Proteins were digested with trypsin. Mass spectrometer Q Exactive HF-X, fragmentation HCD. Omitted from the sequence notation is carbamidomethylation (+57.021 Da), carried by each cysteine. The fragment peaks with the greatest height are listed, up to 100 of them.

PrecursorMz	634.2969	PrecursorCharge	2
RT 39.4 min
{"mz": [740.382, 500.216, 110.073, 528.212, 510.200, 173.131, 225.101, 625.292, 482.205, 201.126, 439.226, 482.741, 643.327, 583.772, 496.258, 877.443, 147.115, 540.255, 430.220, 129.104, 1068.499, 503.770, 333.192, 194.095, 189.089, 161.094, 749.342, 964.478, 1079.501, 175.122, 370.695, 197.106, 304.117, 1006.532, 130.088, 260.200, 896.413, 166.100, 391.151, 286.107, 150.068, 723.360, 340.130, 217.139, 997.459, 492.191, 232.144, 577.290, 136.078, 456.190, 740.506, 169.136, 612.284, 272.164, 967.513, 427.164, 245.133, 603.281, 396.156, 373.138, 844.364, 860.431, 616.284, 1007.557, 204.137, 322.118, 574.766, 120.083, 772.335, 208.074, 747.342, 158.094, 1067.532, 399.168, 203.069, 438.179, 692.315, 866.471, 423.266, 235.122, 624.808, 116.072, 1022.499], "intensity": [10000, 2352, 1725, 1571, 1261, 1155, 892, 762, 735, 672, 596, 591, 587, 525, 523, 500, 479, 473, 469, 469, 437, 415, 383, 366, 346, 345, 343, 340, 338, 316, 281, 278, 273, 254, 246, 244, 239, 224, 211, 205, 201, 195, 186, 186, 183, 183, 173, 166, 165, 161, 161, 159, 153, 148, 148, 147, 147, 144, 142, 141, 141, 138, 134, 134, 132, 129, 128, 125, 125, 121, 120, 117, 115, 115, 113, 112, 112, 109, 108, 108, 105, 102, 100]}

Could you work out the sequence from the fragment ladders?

The precursor, m/z 634.2969 with charge state 2+, has neutral mass 1266.579 Da.

y fragments, read from the C-terminus, starting with one water and one proton (19.018):
y1 175.122: +156.104 = R
y2 232.144: +57.022 = G
y3 333.192: +101.048 = T
y4 496.258: +163.066 = Y
y5 643.327: +147.069 = F
y6 740.382: +97.055 = P
y7 877.443: +137.061 = H
y8 964.478: +87.035 = S
y9 1079.501: +115.023 = D
MH+ - last y ion: 188.09 = a mass that would fit S + T

b ladder from the N-terminus, baseline proton = 1.007:
b2 189.089: +188.082 = a mass that would fit G + M, or S + T
b3 304.117: +115.028 = D
b4 391.151: +87.034 = S
b5 528.212: +137.061 = H
b7 772.335: +244.123 = a mass that would fit F + P, or L/I + M

The steps fix (188.082 Da)DSHPFYTGR, where a mass stands for residues that they leave open.

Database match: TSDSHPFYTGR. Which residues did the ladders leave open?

The gap of 188.082 is TS, calculated 188.080.
The peptide's calculated mass is 1266.563 Da.

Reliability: 99%
Matched peaks: y1 175.122 | y2 232.144 | y3 333.192 | y4 496.258 | y5 643.327 | y6 740.382 | y6^2 370.695 | y7 877.443 | y7^2 439.226 | y8 964.478 | y8^2 482.741 | y9 1079.501 | y9^2 540.255 | y10^2 583.772 | b2 189.089 | b3 304.117 | b4 391.151 | b5 528.212 | b7 772.335 | y1-NH3 158.094 | y6-NH3 723.360 | y7-H2O^2 430.220 | y10-H2O^2 574.766 | b3-H2O 286.107 | b4-H2O 373.138 | b5-H2O 510.200 | a2 161.094 | a5 500.216 | parent-H2O^2 625.292 | int(SH-CO) 197.106 | int(SD) 203.069 | int(SH) 225.101 | int(HP) 235.122 | int(PF) 245.133 | int(DSH-H2O) 322.118 | int(DSH) 340.130 | int(SDSH) 427.164 | imm H 110.073 | imm F 120.083 | imm Y 136.078